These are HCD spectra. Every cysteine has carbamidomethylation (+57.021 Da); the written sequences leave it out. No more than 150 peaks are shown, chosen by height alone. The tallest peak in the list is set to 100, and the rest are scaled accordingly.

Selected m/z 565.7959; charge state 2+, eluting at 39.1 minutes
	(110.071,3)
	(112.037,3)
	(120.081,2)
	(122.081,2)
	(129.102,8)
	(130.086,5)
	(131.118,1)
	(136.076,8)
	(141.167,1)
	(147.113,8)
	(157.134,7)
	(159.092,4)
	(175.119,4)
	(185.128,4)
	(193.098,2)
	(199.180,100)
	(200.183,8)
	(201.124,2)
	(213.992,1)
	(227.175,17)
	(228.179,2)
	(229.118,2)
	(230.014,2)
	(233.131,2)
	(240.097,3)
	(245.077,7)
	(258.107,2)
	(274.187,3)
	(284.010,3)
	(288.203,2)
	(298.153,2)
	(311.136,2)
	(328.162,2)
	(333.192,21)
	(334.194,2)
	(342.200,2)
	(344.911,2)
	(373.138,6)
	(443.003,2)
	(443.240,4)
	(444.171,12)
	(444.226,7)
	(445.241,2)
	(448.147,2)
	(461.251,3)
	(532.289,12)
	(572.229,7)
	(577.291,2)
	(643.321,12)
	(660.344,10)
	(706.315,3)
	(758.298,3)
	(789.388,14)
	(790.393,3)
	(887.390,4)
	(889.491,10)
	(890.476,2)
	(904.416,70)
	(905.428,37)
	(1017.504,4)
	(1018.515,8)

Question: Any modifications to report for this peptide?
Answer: Modifications to report: none.

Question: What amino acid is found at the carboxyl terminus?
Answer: Lysine, written K.

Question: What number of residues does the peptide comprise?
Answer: 9 residues long.

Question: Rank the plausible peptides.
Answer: {"LLDEQAQWK": "near certain"}

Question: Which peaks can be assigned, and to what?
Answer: a2 at 199.18 | y7 at 904.42 | y2 at 333.19 | b2 at 227.18 | y6 at 789.39 | y4 at 532.29 | internal-DEQA at 444.17 | y5-NH3 at 643.32 | y5 at 660.34 | y1 at 147.11 | y1-H2O at 129.10 | a2 13C at 200.18 | y3-NH3 at 444.23 | internal-DE at 245.08 | internal-DEQ at 373.14 | y1-NH3 at 130.09 | y8 at 1017.50 | imm. W at 159.09 | y3-H2O at 443.24 | y7-NH3 at 887.39 | y3 at 461.25 | internal-EQ-H2O at 240.10 | y6 13C at 790.39 | y2 13C at 334.19 | b3 at 342.20 | internal-QAQ at 328.16 | internal-LD-CO at 201.12 | internal-EQ at 258.11 | internal-LD at 229.12 | b2 13C at 228.18

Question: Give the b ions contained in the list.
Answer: b2 and b3.

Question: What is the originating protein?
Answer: Intercellular adhesion molecule 2 (ICAM2, P13598), residues 68 to 76.

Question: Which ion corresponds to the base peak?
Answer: The annotation at m/z 199.180 is a2, which stands for the first 2 residues (LL), charge 1+, minus CO.

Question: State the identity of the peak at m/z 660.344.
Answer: At m/z 660.344 the ion is y5, which denotes the last 5 residues (QAQWK), charge 1+.